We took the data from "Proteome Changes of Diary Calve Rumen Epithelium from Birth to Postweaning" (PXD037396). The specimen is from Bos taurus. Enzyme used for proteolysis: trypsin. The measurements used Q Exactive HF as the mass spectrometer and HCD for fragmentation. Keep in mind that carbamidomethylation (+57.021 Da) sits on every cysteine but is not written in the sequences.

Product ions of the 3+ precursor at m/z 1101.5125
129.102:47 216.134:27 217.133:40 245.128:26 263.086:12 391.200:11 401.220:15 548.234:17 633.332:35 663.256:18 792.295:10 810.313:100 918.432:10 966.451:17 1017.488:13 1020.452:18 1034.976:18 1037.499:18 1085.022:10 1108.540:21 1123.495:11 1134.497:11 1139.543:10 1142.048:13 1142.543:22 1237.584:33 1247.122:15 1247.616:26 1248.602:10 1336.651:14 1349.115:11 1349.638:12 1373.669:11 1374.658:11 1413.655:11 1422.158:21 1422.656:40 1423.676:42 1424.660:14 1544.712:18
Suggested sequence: SKPFPWGDGNHTLFHNPHVNPLPTGYEDE
Estimated probability: 90%
Other possibilities: none
Formula: C151H208N40O45
Mass error: -1.8 ppm
Intensity explained: 43%
Bonds covered: 8 of 28
Protein's organism: Bos taurus
Observed mass: 3301.516 Da
Fragment matches:
129.102 47 none
216.134 27 b2
217.133 40 none
245.128 26 none
263.086 12 y2
391.200 11 none
401.220 15 none
548.234 17 internal PTGYE
633.332 35 none
663.256 18 none
792.295 10 y7-18
810.313 100 y7
918.432 10 b16(2+)
966.451 17 none
1017.488 13 none
1020.452 18 y9
1034.976 18 none
1037.499 18 none
1085.022 10 b19(2+)
1108.540 21 none
1123.495 11 none
1134.497 11 y10
1139.543 10 none
1142.048 13 b20(2+)
1142.543 22 b20(2+) isotope
1237.584 33 none
1247.122 15 b22(2+)
1247.616 26 b22(2+) isotope
1248.602 10 none
1336.651 14 none
1349.115 11 none
1349.638 12 none
1373.669 11 none
1374.658 11 b25(2+)
1413.655 11 none
1422.158 21 y25(2+)
1422.656 40 y25(2+) isotope
1423.676 42 none
1424.660 14 none
1544.712 18 none
Apparently also in the isolation window: EMEENFSVEAANYQDTIGR (2+, m/z 1101.98): y9 (1037.499); y10 (1108.540); y11 (1237.584); y12 (1336.651); y13 (1423.676)